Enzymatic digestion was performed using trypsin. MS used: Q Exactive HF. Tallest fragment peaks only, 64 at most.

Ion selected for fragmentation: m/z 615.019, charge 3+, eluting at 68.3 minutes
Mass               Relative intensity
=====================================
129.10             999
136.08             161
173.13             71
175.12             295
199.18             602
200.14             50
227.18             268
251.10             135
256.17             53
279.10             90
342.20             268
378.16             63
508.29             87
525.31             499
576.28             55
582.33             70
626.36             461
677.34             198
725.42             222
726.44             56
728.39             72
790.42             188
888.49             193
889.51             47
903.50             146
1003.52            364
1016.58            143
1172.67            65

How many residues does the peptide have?
17 residues.

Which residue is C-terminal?
Arginine, R.

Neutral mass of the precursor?
1842.035 Da, which is the difference m/z − 1.00728 multiplied by 3.

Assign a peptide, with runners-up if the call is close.
* AKAETGLGVLLITHYTR - near certain

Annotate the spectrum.
m/z 136.08: Y immonium
m/z 175.12: y1
m/z 200.14: b2
m/z 576.28: y4
m/z 677.34: y5
m/z 728.39: b8
m/z 790.42: y6
m/z 903.50: y7
m/z 1016.58: y8
m/z 1172.67: y10
Likely also present: LLDYVTPPGVR (2+, m/z 615.35): b2 227.18, b3 342.20, y5 525.31, y6 626.36, y7 725.42, y8 888.49, y9 1003.52